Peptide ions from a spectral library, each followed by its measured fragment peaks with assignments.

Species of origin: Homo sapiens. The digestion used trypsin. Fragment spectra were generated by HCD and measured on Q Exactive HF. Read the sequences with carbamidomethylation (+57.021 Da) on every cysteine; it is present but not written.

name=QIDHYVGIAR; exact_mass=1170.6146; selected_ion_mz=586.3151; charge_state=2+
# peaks
101.071 (6%) <a(1)+>
110.072 (31%) <immonium H>
120.081 (7%)
129.066 (9%)
129.102 (24%)
130.087 (6%)
136.076 (15%) <immonium Y>
147.113 (12%)
175.119 (32%) <y(1)+>
196.144 (30%)
197.129 (17%)
203.121 (7%)
214.155 (31%) <a(2)+>
216.341 (13%)
224.139 (9%) <b(2)-H2O+>
225.097 (6%) <internal DH-CO>
225.122 (6%) <b(2)-NH3+>
229.129 (6%) <y(2)-NH3+>
244.165 (6%)
246.156 (11%) <y(2)+>
253.094 (8%) <internal DH>
339.166 (17%) <b(3)-H2O+>
408.230 (20%) <y(7)++>
416.261 (35%) <y(4)+>
448.226 (5%)
449.215 (20%)
465.743 (9%) <y(8)++>
477.209 (20%) <b(4)-NH3+>
515.330 (45%) <y(5)+>
568.305 (6%)
568.803 (13%)
569.297 (8%)
577.310 (68%) <precursor-H2O++>
577.805 (100%) <precursor-NH3++>
612.281 (10%)
640.273 (12%) <b(5)-NH3+>
678.394 (57%) <y(6)+>
739.344 (6%) <b(6)-NH3+>
815.453 (31%) <y(7)+>
930.477 (44%) <y(8)+>
Reliability: 99%